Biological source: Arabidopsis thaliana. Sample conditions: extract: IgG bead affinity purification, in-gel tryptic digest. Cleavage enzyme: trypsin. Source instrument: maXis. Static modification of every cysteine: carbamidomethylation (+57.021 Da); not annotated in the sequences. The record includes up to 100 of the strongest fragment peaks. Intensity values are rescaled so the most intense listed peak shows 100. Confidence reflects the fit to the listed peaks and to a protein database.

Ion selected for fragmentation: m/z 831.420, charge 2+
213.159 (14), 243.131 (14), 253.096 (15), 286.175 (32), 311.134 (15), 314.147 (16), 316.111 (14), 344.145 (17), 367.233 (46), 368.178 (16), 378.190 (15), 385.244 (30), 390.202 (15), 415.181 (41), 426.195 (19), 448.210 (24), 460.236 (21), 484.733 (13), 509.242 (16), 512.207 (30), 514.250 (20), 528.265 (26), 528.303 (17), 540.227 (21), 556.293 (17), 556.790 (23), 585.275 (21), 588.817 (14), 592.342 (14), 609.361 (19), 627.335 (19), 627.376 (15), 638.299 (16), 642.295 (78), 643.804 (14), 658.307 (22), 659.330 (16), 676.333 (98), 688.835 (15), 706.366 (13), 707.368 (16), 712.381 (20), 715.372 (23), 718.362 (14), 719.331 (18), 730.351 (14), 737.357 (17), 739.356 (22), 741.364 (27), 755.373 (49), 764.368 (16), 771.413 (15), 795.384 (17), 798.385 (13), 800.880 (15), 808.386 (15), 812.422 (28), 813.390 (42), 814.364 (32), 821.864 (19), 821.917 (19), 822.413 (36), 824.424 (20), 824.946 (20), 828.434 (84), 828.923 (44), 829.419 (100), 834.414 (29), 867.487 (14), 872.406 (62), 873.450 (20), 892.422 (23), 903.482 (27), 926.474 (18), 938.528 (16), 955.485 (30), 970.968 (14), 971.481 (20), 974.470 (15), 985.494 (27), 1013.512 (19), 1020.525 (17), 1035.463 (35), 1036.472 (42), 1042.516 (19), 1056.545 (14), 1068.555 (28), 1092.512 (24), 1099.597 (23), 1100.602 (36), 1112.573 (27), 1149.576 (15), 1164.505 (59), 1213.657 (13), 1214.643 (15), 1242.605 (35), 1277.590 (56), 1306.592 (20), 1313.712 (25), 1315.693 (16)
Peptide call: ALTVLEYMVGHGSER
Certainty: firm
PTMs: none; Elemental formula: C72H116N20O23S; Calculated monoisotopic mass: 1660.8243 Da; Explained intensity: 26%; Bond coverage: 10 of 14; Order not shown by the fragments: A1-L2, G12-R15
Ion assignments: 286.18 = b3, 367.23 = b4-H2O, 385.24 = b4, 448.21 = y4, 585.28 = y5, 609.36 = b6-H2O, 627.38 = b6, 642.30 = y6, 688.84 = y12 2+, 730.35 = y13-H2O 2+, 739.36 = y13 2+, 741.36 = y7, 822.41 = prec-H2O 2+, 872.41 = y8, 1020.53 = b9, 1035.46 = y9, 1036.47 = y9 isotope, 1164.51 = y10, 1214.64 = b11, 1277.59 = y11